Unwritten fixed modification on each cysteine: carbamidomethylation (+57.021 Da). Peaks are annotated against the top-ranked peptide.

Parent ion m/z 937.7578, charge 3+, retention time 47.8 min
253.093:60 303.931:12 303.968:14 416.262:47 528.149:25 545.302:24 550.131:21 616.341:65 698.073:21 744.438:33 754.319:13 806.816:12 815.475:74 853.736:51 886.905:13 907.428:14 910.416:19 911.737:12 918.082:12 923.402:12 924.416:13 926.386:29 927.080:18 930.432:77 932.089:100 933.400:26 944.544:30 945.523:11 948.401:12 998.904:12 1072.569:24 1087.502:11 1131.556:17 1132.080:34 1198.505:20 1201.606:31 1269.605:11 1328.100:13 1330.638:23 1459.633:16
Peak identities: no assignments
Candidate: no confident match

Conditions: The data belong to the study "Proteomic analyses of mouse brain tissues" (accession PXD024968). Sample organism: Mus musculus. The sample was digested using trypsin. Fragment spectra were generated by HCD and measured on Q Exactive HF.